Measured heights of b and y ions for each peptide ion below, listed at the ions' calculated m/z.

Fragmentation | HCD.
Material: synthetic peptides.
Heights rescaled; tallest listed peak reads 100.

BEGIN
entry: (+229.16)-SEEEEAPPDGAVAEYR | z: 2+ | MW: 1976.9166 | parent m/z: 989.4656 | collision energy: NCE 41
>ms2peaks
Peak: 175.119, Intensity: 40 (y1)
Peak: 317.202, Intensity: 20 (b1)
Peak: 338.182, Intensity: 55 (y2)
Peak: 446.245, Intensity: 28 (b2)
Peak: 467.225, Intensity: 4 (y3)
Peak: 538.262, Intensity: 10 (y4)
Peak: 575.287, Intensity: 32 (b3)
Peak: 637.330, Intensity: 4 (y5)
Peak: 704.330, Intensity: 49 (b4)
Peak: 708.367, Intensity: 4 (y6)
Peak: 765.389, Intensity: 100 (y7)
Peak: 833.373, Intensity: 73 (b5)
Peak: 880.416, Intensity: 5 (y8)
Peak: 904.410, Intensity: 47 (b6)
Peak: 977.469, Intensity: 8 (y9)
Peak: 1001.462, Intensity: 3 (b7)
Peak: 1074.521, Intensity: 22 (y10)
Peak: 1145.559, Intensity: 11 (y11)
Peak: 1213.542, Intensity: 3 (b9)
Peak: 1270.564, Intensity: 1 (b10)
Peak: 1274.601, Intensity: 3 (y12)
Peak: 1341.601, Intensity: 2 (b11)
Peak: 1403.644, Intensity: 2 (y13)
Peak: 1532.686, Intensity: 1 (y14)
END

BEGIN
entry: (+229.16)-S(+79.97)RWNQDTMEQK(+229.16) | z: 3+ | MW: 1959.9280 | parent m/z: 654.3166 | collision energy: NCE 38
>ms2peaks
Peak: 277.138, Intensity: 8 (b2^2)
Peak: 370.178, Intensity: 4 (b3^2)
Peak: 376.276, Intensity: 100 (y1)
Peak: 397.169, Intensity: 19 (b1)
Peak: 427.200, Intensity: 8 (b4^2)
Peak: 490.750, Intensity: 7 (y6^2)
Peak: 491.229, Intensity: 21 (b5^2)
Peak: 504.334, Intensity: 86 (y2)
Peak: 548.742, Intensity: 21 (b6^2)
Peak: 633.377, Intensity: 85 (y3)
Peak: 764.417, Intensity: 48 (y4)
Peak: 865.465, Intensity: 54 (y5)
Peak: 980.492, Intensity: 13 (y6)
END

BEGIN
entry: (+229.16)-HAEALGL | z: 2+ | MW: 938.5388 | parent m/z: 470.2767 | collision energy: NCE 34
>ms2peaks
Peak: 132.102, Intensity: 18 (y1)
Peak: 189.123, Intensity: 30 (y2)
Peak: 302.207, Intensity: 3 (y3)
Peak: 319.677, Intensity: 76 (b4^2)
Peak: 367.229, Intensity: 23 (b1)
Peak: 376.219, Intensity: 2 (b5^2)
Peak: 404.729, Intensity: 4 (b6^2)
Peak: 438.266, Intensity: 14 (b2)
Peak: 567.309, Intensity: 53 (b3)
Peak: 638.346, Intensity: 100 (b4)
Peak: 751.430, Intensity: 17 (b5)
Peak: 808.451, Intensity: 11 (b6)
END

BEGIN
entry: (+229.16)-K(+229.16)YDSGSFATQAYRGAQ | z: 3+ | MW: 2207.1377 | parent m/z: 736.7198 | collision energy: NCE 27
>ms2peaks
Peak: 147.076, Intensity: 10 (y1)
Peak: 218.114, Intensity: 2 (y2)
Peak: 275.135, Intensity: 2 (y3)
Peak: 294.218, Intensity: 4 (b1^2)
Peak: 375.749, Intensity: 3 (b2^2)
Peak: 431.236, Intensity: 4 (y4)
Peak: 433.263, Intensity: 100 (b3^2)
Peak: 447.725, Intensity: 2 (y8^2)
Peak: 476.779, Intensity: 8 (b4^2)
Peak: 505.290, Intensity: 5 (b5^2)
Peak: 548.806, Intensity: 13 (b6^2)
Peak: 594.299, Intensity: 8 (y5)
Peak: 622.340, Intensity: 22 (b7^2)
Peak: 657.858, Intensity: 32 (b8^2)
Peak: 665.337, Intensity: 14 (y6)
Peak: 708.382, Intensity: 19 (b9^2)
Peak: 772.411, Intensity: 11 (b10^2)
Peak: 793.395, Intensity: 8 (y7)
Peak: 807.930, Intensity: 10 (b11^2)
Peak: 889.462, Intensity: 3 (b12^2)
Peak: 894.443, Intensity: 11 (y8)
Peak: 965.480, Intensity: 7 (y9)
Peak: 967.512, Intensity: 2 (b13^2)
Peak: 1031.542, Intensity: 6 (b15^2)
Peak: 1096.604, Intensity: 1 (b6)
Peak: 1243.672, Intensity: 1 (b7)
Peak: 1256.602, Intensity: 2 (y12)
Peak: 1314.709, Intensity: 1 (b8)
Peak: 1343.634, Intensity: 9 (y13)
END

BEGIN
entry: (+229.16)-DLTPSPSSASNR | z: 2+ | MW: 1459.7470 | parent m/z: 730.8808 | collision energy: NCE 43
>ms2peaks
Peak: 175.119, Intensity: 28 (y1)
Peak: 289.162, Intensity: 4 (y2)
Peak: 345.197, Intensity: 100 (b1)
Peak: 359.678, Intensity: 1 (y7^2)
Peak: 376.194, Intensity: 4 (y3)
Peak: 447.231, Intensity: 5 (y4)
Peak: 458.281, Intensity: 37 (b2)
Peak: 534.263, Intensity: 5 (y5)
Peak: 559.329, Intensity: 36 (b3)
Peak: 621.295, Intensity: 2 (y6)
Peak: 718.348, Intensity: 11 (y7)
Peak: 743.414, Intensity: 16 (b5)
Peak: 805.380, Intensity: 3 (y8)
Peak: 902.433, Intensity: 24 (y9)
Peak: 927.498, Intensity: 1 (b7)
Peak: 1003.480, Intensity: 3 (y10)
Peak: 1116.564, Intensity: 11 (y11)
Peak: 1286.643, Intensity: 2 (b11)
END

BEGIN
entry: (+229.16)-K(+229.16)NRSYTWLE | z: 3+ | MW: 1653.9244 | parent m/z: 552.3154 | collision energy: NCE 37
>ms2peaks
Peak: 148.060, Intensity: 41 (y1)
Peak: 261.145, Intensity: 19 (y2)
Peak: 294.218, Intensity: 2 (b1^2)
Peak: 351.239, Intensity: 3 (b2^2)
Peak: 429.290, Intensity: 6 (b3^2)
Peak: 472.806, Intensity: 6 (b4^2)
Peak: 554.337, Intensity: 14 (b5^2)
Peak: 604.861, Intensity: 100 (b6^2)
Peak: 697.901, Intensity: 48 (b7^2)
Peak: 754.443, Intensity: 4 (b8^2)
Peak: 1208.715, Intensity: 7 (b6)
END

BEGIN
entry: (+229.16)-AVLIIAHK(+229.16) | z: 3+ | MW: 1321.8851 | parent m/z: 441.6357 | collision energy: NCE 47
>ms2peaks
Peak: 257.171, Intensity: 19 (y2^2)
Peak: 292.690, Intensity: 2 (y3^2)
Peak: 301.207, Intensity: 48 (b1)
Peak: 376.276, Intensity: 52 (y1)
Peak: 400.276, Intensity: 100 (b2)
Peak: 513.360, Intensity: 81 (b3)
Peak: 584.372, Intensity: 7 (y3)
Peak: 626.444, Intensity: 13 (b4)
Peak: 697.456, Intensity: 1 (y4)
Peak: 739.528, Intensity: 1 (b5)
END

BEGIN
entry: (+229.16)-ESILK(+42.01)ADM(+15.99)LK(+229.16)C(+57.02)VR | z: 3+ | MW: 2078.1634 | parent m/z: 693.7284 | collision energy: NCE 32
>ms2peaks
Peak: 175.119, Intensity: 39 (y1)
Peak: 359.213, Intensity: 26 (b1)
Peak: 396.242, Intensity: 6 (y4^2)
Peak: 421.763, Intensity: 13 (b5^2)
Peak: 434.218, Intensity: 9 (y3)
Peak: 446.245, Intensity: 14 (b2)
Peak: 452.784, Intensity: 8 (y5^2)
Peak: 457.281, Intensity: 5 (b6^2)
Peak: 526.301, Intensity: 100 (y6^2)
Peak: 559.329, Intensity: 31 (b3)
Peak: 583.815, Intensity: 7 (y7^2)
Peak: 704.386, Intensity: 10 (y9^2)
Peak: 760.928, Intensity: 7 (y10^2)
Peak: 791.476, Intensity: 22 (y4)
Peak: 823.484, Intensity: 15 (b10^2)
Peak: 842.518, Intensity: 19 (b5)
Peak: 860.986, Intensity: 13 (y12^2)
Peak: 913.556, Intensity: 10 (b6)
Peak: 953.033, Intensity: 10 (b12^2)
Peak: 1028.583, Intensity: 78 (b7)
END